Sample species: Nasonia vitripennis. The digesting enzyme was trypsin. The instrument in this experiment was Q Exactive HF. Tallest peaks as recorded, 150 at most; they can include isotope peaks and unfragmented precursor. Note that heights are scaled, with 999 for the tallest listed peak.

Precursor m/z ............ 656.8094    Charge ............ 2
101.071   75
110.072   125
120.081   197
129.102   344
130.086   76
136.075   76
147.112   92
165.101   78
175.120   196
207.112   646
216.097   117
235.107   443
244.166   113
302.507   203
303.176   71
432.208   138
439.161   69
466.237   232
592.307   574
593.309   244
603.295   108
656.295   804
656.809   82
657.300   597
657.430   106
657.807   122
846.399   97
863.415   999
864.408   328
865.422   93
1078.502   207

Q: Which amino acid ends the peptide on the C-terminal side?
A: Residue: arginine (R).

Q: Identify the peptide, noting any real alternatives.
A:
1) SFSQPYHYQR (99%)

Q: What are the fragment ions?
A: y1 at 175.120 | y2 at 303.176 | y3 at 466.237 | y4 at 603.295 | y6 at 863.415 | y6^2+ at 432.208 | y8 at 1078.502 | b2 at 235.107 | y6-NH3 at 846.399 | a2 at 207.112 | int SQ at 216.097 | Q immonium at 101.071 | H immonium at 110.072 | F immonium at 120.081 | Y immonium at 136.075

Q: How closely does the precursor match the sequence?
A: Computed m/z 656.8071, giving +3.5 ppm error.